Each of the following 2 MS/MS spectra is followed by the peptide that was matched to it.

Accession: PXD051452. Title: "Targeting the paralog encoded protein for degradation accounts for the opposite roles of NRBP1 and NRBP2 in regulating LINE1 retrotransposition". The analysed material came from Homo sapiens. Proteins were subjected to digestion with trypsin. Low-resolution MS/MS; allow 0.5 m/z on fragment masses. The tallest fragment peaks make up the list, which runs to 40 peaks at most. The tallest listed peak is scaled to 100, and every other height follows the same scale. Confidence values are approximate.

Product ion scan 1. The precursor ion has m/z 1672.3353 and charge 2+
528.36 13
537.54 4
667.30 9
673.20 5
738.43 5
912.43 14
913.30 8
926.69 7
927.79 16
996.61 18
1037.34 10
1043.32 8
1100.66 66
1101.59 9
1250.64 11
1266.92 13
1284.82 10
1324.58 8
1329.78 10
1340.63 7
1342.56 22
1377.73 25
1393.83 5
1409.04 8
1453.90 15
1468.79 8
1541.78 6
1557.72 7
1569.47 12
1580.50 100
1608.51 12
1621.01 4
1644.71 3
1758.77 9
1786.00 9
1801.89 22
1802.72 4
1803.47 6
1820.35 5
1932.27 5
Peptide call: LAGGNDVGIFVAGIQEGTSAEQEGLQEGDQILK - 0.90
Annotation: y31 2+ at 1580.50 | y10 at 1100.66 | b10-NH3 at 927.79 | y8-H2O at 912.43 | b14-H2O at 1266.92 | b6 at 528.36 | b14 at 1284.82 | y17-NH3 at 1786.00 | y10 iso1 at 1101.59 | b8-NH3 at 667.30 | y27 2+ at 1409.04 | y13-H2O at 1468.79 | y8-H2O iso1 at 913.30 | y12-NH3 at 1340.63 | b10-H2O at 926.69 | y14 at 1557.72 | b16 at 1541.78 | y15 at 1644.71

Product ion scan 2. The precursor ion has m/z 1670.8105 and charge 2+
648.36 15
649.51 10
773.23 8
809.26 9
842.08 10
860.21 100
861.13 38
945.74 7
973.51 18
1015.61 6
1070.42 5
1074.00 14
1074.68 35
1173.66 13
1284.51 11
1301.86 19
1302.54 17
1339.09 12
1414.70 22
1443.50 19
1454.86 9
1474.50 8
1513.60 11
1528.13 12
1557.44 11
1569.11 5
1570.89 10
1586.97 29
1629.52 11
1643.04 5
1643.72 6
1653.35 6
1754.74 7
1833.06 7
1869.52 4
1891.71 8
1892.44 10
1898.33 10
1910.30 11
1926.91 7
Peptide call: INSSPNVNTTASGVEDLNIIQVTIPDDDNER - 0.90
Annotation: y7 at 860.21 | y7 iso1 at 861.13 | y9 at 1074.68 | b16 at 1586.97 | y12 at 1414.70 | y11 at 1301.86 | y8 at 973.51 | y5 at 648.36 | y10 at 1173.66 | y13 at 1528.13 | y29 2+ at 1557.44 | b15-NH3 at 1454.86 | b19 at 1926.91